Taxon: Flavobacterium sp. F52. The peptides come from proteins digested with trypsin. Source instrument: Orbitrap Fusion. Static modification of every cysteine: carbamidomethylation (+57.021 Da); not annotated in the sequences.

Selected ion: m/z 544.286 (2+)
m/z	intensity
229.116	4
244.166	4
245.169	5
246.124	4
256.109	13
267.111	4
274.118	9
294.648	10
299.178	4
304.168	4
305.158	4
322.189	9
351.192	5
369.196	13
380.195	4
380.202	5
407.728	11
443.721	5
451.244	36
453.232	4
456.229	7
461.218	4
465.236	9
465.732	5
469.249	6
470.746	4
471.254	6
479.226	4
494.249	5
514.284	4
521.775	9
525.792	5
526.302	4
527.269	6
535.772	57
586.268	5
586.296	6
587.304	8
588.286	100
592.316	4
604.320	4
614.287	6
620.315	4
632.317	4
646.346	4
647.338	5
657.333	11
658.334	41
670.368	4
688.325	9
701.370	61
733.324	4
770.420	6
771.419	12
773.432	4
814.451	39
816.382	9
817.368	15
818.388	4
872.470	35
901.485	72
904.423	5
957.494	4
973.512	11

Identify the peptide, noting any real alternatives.
WSIIHEFR - confident

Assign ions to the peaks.
588.286 is y4 | 901.485 is y7 | 701.370 is y5 | 535.772 is parent-NH3++ | 814.451 is y6 | 451.244 is y7++ | 256.109 is b2-H2O | 369.196 is b3-H2O | 407.728 is y6++ | 294.648 is y4++ | 322.189 is y2 | 274.118 is b2 | 351.192 is y5++ | 305.158 is y2-NH3 | 246.124 is a2

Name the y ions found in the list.
y2, y4, y5, y6 and y7.

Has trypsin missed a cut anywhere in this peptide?
It has none.

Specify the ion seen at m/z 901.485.
Ion y7 is the peak at m/z 901.485: the last 7 residues (SIIHEFR), charge 1+.